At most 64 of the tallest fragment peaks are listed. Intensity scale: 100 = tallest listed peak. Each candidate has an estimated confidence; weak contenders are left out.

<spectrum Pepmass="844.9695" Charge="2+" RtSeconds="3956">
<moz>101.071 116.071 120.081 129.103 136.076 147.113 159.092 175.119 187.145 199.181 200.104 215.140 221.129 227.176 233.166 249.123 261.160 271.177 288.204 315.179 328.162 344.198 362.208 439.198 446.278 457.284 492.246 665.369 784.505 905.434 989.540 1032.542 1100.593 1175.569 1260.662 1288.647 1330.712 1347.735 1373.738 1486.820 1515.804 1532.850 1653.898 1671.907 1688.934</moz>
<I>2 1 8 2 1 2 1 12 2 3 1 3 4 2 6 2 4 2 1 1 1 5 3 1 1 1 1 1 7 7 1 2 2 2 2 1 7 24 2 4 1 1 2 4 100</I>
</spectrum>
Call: LLDQGIAGDNVGLLLR plus a sodium ion in place of a proton (+21.982 Da), site not determined
Match probability: 0.40
Next best: something else 0.60
Neutral mass: 1687.924 Da
Matched peaks: immonium Q (101.071); y1 (175.119); a2 (199.181); b2 (227.176); y2-NH3 (271.177); y2 (288.204); b4 (492.246); y7 (784.505); b9 (905.434); b12 (1175.569); a13 (1260.662); b13 (1288.647); parent (1688.934)

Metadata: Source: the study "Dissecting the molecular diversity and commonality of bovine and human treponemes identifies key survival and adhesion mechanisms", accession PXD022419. The sample: material: cell pellet. The sample was digested using trypsin. MS used: Q Exactive.